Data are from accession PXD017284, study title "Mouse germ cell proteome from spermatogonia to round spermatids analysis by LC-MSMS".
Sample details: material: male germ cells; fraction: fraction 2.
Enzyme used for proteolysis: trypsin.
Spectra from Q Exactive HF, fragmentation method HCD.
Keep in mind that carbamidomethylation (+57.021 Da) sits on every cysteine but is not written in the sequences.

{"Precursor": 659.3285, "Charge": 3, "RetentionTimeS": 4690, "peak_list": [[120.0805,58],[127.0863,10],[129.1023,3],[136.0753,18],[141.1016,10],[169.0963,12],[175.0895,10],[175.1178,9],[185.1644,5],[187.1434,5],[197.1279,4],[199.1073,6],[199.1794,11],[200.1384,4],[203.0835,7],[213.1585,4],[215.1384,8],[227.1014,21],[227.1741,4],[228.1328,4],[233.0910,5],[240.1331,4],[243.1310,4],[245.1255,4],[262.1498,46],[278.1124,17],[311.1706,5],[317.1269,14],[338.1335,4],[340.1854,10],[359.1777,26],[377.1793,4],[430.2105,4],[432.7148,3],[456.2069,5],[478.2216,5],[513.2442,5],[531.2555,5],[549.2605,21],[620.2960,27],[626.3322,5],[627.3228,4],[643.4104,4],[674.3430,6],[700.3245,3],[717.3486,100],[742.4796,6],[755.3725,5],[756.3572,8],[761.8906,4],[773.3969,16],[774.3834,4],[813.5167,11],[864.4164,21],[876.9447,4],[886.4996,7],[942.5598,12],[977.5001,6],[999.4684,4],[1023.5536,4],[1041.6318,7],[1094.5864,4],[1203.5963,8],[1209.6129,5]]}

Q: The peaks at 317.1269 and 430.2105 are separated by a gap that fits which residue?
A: Here the gap is 113.0836, a match for leucine or isoleucine (L/I) with its residue mass of 113.0841.

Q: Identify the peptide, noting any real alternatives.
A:
1. AMNLTLEPEIFPAATDSR, 99%

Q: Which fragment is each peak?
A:
imm F 120.0805
internal PA-28 141.1016
internal PA 169.0963
a2 175.0895
y1 175.1178
internal LT-28 187.1434
internal LT-18 197.1279
internal EP-28 199.1073
internal NL-28 200.1384
b2 203.0835
internal LT 215.1384
internal EP 227.1014
internal NL 228.1328
internal PAA 240.1331
internal LE 243.1310
y2-17 245.1255
y2 262.1498
b3 317.1269
internal LEP 340.1854
y7^2 359.1777
y3 377.1793
b4 430.2105
y8^2 432.7148
internal PAATD 456.2069
y4 478.2216
b5-18 513.2442
b5 531.2555
y5 549.2605
y6 620.2960
b6-18 626.3322
y7-17 700.3245
y7 717.3486
b7-18 755.3725
b7-17 756.3572
y8 864.4164
y9 977.5001
b9 999.4684
y11 1203.5963